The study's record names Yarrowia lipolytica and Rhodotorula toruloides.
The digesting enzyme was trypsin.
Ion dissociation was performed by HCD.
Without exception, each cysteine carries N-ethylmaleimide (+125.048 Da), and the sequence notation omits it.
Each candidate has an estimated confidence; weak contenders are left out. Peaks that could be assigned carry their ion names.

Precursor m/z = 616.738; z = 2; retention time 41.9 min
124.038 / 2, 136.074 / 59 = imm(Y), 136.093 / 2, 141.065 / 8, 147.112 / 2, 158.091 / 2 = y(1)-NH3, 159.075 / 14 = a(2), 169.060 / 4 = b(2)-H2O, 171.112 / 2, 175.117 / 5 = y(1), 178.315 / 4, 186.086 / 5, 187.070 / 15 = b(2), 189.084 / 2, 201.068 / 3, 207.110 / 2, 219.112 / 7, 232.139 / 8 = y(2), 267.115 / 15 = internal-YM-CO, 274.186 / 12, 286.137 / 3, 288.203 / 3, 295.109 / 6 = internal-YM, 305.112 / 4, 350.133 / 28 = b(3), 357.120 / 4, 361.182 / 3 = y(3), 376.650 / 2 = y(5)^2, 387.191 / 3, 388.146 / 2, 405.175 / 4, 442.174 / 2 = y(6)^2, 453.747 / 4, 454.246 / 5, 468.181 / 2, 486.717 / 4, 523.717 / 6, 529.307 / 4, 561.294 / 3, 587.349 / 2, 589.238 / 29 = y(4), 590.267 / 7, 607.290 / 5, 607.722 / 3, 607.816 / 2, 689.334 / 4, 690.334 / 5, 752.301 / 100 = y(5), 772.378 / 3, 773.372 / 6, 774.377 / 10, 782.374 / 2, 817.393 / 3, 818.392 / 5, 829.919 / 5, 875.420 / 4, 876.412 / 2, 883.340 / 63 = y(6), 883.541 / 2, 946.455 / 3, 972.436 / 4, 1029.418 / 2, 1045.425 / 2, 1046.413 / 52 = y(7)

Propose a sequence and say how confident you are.
GEYMYCEGR, very high

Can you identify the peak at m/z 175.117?
The peak at m/z 175.117 comes from y(1), that is, the last residue (R), charge 1+.

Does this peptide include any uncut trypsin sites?
No missed cleavages.

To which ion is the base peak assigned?
The peak at m/z 752.301 belongs to y(5), i.e. the last 5 residues (YCEGR), charge 1+.

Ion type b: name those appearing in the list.
b2 and b3.